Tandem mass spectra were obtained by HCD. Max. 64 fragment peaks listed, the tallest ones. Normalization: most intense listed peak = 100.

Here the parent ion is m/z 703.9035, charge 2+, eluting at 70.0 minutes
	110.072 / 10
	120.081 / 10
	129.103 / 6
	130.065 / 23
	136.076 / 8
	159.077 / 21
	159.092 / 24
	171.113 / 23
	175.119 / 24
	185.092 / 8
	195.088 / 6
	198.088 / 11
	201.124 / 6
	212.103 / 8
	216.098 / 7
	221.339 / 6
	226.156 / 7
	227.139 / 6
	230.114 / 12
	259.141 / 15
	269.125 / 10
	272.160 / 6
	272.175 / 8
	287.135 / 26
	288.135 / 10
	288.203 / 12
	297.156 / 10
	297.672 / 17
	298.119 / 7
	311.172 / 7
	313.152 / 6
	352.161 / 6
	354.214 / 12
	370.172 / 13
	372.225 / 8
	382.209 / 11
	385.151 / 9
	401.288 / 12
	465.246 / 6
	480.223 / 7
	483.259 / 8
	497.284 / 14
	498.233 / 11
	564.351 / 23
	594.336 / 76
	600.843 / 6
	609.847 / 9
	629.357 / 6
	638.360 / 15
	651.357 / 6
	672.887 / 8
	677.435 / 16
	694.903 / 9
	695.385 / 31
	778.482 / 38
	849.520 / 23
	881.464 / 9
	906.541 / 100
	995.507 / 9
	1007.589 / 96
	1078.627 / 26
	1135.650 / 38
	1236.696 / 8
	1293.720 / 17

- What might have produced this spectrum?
  IGTGATGATLYLLR, confident, 99%

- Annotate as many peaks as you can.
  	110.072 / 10 [unassigned]
	120.081 / 10 [unassigned]
	129.103 / 6 [unassigned]
	130.065 / 23 [unassigned]
	136.076 / 8 [imm(Y)]
	159.077 / 21 [internal GT]
	159.092 / 24 [unassigned]
	171.113 / 23 [b2]
	175.119 / 24 [y1]
	185.092 / 8 [unassigned]
	195.088 / 6 [unassigned]
	198.088 / 11 [internal GTG-H2O]
	201.124 / 6 [unassigned]
	212.103 / 8 [internal TGA-H2O]
	216.098 / 7 [internal GTG]
	221.339 / 6 [unassigned]
	226.156 / 7 [unassigned]
	227.139 / 6 [unassigned]
	230.114 / 12 [internal TGA]
	259.141 / 15 [unassigned]
	269.125 / 10 [unassigned]
	272.160 / 6 [b3]
	272.175 / 8 [unassigned]
	287.135 / 26 [internal GTGA]
	288.135 / 10 [unassigned]
	288.203 / 12 [y2]
	297.156 / 10 [unassigned]
	297.672 / 17 [unassigned]
	298.119 / 7 [unassigned]
	311.172 / 7 [b4-H2O]
	313.152 / 6 [unassigned]
	352.161 / 6 [unassigned]
	354.214 / 12 [unassigned]
	370.172 / 13 [unassigned]
	372.225 / 8 [unassigned]
	382.209 / 11 [b5-H2O]
	385.151 / 9 [unassigned]
	401.288 / 12 [y3]
	465.246 / 6 [unassigned]
	480.223 / 7 [unassigned]
	483.259 / 8 [b6-H2O]
	497.284 / 14 [unassigned]
	498.233 / 11 [unassigned]
	564.351 / 23 [y4]
	594.336 / 76 [unassigned]
	600.843 / 6 [unassigned]
	609.847 / 9 [y12-H2O²⁺]
	629.357 / 6 [unassigned]
	638.360 / 15 [y13-H2O²⁺]
	651.357 / 6 [unassigned]
	672.887 / 8 [unassigned]
	677.435 / 16 [y5]
	694.903 / 9 [precursor-H2O²⁺]
	695.385 / 31 [precursor-NH3²⁺]
	778.482 / 38 [y6]
	849.520 / 23 [y7]
	881.464 / 9 [unassigned]
	906.541 / 100 [y8]
	995.507 / 9 [unassigned]
	1007.589 / 96 [y9]
	1078.627 / 26 [y10]
	1135.650 / 38 [y11]
	1236.696 / 8 [y12]
	1293.720 / 17 [y13]
Likely interfering peptide: EWSLESSPAQNWTPPQPR/3 at m/z 704.00, with 497.284 = y4; 594.336 = y5; 881.464 = y7; 995.507 = y8